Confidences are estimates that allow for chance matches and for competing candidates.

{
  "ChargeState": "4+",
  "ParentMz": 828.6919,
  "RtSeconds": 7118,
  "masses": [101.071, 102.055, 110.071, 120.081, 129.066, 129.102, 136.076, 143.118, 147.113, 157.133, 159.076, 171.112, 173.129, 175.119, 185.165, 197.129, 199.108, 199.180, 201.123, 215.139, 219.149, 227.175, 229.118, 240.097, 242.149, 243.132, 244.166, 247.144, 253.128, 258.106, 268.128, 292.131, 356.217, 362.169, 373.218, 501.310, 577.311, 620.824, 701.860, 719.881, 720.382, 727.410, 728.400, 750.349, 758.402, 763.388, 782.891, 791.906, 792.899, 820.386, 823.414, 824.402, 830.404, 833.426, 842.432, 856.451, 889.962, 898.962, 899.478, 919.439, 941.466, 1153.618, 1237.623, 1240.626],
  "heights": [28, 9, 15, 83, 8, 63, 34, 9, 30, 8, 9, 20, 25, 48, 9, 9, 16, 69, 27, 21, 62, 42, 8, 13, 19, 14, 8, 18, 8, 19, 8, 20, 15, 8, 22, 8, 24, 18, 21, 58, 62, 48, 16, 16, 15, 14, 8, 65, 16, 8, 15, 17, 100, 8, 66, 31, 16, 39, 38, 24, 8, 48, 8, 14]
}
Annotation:
- y1+ +R, 175.119
- y3+ +PT, 373.218
- y4+ +K, 501.310
- y6+ +PE, 727.410
- y7+ +E, 856.451
- y10+ +PTV, 1153.618
- y10++, 577.311
- y11++ +S, 620.824
- y13++ +PT, 719.881
- y14++ +S, 763.388
- y15++ +G, 791.906
- y16++ +T, 842.432
- y17++ +L, 898.962
- b2+ +IL, 227.175
- b3+ +E, 356.217
- b12++, 701.860
- b13++ +L, 758.402
- y15-H2O++, 782.891
- y16-H2O++, 833.426
- y17-H2O++, 889.962
- a2+, 199.180
- internal-TG, 159.076
- internal-PT-CO, 171.112
- internal-SL-CO, 173.129
- internal-LT-H2O, 197.129
- internal-PT, 199.108
- internal-SL, 201.123
- internal-LT, 215.139
- internal-VE, 229.118
- internal-EQ-H2O, 240.097
- internal-QL, 242.149
- internal-LE, 243.132
- internal-EQ, 258.106
- imm. Q, 101.071
- imm. E, 102.055
- y13++ iso1, 720.382
Top hit: ILESLKNM[Oxidation]TVEQLLTGSPTSPTVEPEKPTR
How sure: very high
PTMs: oxidation on M8
Molecular formula: C143H243N37O50S
Calculated monoisotopic mass: 3310.7330 Da
Explained intensity: 59%
Bond coverage: 15 of 29
Source protein: (E3-independent) E2 ubiquitin-conjugating enzyme (UBE2O, Q9C0C9)
Position in protein: 820-849
Measured neutral mass: 3310.738 Da
Residues the ladder does not order: S4-Q12, P18-T19, P21-V23, P25-E26, P28-T29

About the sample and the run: The sample was obtained from Homo sapiens. Conditions of this sample: strain: primary erythroid progenitor (CFU-E) cells; material: whole cell lysate; clinical group: healthy donor; treatment: unstimulated, growth factor deprived; method: label-free LC-MS/MS, Q Exactive. The proteins had been digested by trypsin. Fragment ions were generated by HCD.